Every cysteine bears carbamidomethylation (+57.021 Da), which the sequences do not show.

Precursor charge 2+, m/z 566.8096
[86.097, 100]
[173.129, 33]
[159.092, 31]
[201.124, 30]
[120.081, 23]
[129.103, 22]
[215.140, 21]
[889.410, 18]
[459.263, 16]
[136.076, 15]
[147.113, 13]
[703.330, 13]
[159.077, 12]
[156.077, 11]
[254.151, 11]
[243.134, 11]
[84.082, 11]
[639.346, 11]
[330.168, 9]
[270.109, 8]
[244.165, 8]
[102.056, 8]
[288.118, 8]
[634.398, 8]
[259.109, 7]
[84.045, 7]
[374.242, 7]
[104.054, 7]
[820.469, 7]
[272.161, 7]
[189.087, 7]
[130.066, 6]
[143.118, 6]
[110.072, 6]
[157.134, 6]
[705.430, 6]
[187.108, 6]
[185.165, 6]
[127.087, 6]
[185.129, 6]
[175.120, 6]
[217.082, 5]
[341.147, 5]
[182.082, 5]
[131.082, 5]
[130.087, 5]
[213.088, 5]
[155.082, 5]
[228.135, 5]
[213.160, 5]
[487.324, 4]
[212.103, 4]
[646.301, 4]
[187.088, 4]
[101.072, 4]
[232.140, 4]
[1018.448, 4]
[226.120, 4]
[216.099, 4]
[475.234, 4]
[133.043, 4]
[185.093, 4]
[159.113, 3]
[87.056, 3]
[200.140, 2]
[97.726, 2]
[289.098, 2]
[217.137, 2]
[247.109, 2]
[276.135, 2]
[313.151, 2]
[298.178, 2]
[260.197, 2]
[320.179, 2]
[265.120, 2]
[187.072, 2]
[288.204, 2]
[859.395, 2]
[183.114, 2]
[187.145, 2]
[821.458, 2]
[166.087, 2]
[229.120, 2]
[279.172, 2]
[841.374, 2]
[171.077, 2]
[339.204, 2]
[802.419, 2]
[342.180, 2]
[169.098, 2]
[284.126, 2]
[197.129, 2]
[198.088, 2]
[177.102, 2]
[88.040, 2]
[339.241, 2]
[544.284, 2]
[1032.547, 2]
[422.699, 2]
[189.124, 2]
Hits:
- TGGPDAFINIK, very strong, 99%
Modifications: none
Elemental formula: C51H81N13O16
Monoisotopic mass: 1131.5924 Da
Precursor mass error: +10.8 ppm
Share of listed intensity explained: 37%
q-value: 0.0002
Protein match: Parkin coregulated gene protein homolog (NEMVEDRAFT_v1g182272, A7RV02)
Position in protein: 234-244
Observed mass: 1131.605 Da
Order not fixed by the main ion series: T1-G2
What each peak is: 84.082 Imm-K-NH3; 86.097 Imm-L/I; 87.056 Imm-N; 88.040 Imm-D; 120.081 Imm-F; 129.103 y1-H2O; 130.087 y1-NH3; 131.082 a2; 147.113 y1; 159.077 b2; 198.088 b3-H2O; 212.103 int. GGP; 216.099 b3; 260.197 y2; 270.109 int. GPD; 284.126 int. PDA; 313.151 b4; 341.147 int. GPDA; 374.242 y3; 459.263 y8 2+; 487.324 y4; 634.398 y5; 705.430 y6; 820.469 y7

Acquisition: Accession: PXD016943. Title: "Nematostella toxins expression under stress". Sample from Nematostella vectensis. Sample conditions: material: whole polyps (3 females pooled); strain: North Carolina population; treatment: control (20 °C, normal conditions). The proteins had been digested by trypsin. Acquired on Q Exactive with HCD.